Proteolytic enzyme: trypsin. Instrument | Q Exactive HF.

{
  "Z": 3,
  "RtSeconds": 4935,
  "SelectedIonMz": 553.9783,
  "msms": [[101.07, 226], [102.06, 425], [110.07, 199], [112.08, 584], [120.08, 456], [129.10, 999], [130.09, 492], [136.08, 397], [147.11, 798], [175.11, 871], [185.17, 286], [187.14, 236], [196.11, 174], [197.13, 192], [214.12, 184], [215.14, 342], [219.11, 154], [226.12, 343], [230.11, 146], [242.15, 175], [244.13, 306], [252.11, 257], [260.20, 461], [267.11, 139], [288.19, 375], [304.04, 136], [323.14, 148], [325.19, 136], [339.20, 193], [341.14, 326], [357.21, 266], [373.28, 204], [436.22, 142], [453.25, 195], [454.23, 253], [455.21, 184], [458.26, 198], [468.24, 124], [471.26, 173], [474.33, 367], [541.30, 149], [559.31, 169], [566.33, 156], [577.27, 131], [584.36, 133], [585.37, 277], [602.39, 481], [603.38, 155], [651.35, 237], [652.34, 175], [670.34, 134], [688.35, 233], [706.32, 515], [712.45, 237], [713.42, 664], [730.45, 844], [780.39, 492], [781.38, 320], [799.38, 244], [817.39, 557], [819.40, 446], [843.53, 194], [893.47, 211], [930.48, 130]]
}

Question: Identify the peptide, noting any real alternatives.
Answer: DKITTEEIQQTLIK (99%)

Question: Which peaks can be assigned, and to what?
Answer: 147.11 is y1 +K, 260.20 is y2 +I, 373.28 is y3 +L, 187.14 is y3²⁺, 474.33 is y4 +T, 602.39 is y5 +Q, 730.45 is y6 +Q, 843.53 is y7 +I, 244.13 is b2 +DK, 357.21 is b3 +I, 458.26 is b4 +T, 688.35 is b6 +TE, 817.39 is b7 +E, 930.48 is b8 +I, 129.10 is y1-H2O, 130.09 is y1-NH3, 585.37 is y5-NH3, 713.42 is y6-NH3, 226.12 is b2-H2O, 339.20 is b3-H2O, 541.30 is b5-H2O, 670.34 is b6-H2O, 799.38 is b7-H2O, 197.13 is internal-IT-H2O, 215.14 is internal-IT, 230.11 is internal-QT, 242.15 is internal-IQ, 471.26 is internal-IQQT, 101.07 is imm(Q), 102.06 is imm(E)